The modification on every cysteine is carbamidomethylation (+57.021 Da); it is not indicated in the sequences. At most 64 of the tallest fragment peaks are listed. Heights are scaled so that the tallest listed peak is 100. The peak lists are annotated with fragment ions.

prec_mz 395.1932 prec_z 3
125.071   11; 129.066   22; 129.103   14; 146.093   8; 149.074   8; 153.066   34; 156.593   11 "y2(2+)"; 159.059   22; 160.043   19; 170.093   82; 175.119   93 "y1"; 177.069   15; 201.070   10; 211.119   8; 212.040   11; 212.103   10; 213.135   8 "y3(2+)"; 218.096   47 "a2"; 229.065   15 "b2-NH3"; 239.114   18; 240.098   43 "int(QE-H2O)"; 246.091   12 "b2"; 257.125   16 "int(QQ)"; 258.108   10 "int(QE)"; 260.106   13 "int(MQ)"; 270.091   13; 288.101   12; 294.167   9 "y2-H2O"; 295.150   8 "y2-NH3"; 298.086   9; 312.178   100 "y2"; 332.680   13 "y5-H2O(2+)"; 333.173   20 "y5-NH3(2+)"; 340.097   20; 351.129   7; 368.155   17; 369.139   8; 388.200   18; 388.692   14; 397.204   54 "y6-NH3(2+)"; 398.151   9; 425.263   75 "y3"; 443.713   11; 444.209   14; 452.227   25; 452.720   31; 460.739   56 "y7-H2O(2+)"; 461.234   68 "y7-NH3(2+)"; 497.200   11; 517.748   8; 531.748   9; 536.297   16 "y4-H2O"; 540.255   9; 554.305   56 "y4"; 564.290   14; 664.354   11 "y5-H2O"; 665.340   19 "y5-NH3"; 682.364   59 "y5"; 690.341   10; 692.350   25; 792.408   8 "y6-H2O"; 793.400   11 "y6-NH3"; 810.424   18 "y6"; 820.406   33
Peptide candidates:
1) NMQQQELHR	very high
Molecular formula: C47H78N18O16S
Precursor error: +1.2 ppm
Explained intensity: 58%
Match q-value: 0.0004
Taxon: Mus musculus

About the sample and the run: Sample species: Mus musculus. Sample details: material: testis lysate; treatment: immunoprecipitation with anti-SMG6. Proteolysis was carried out with trypsin. MS/MS on LTQ Orbitrap Elite, fragmentation by HCD.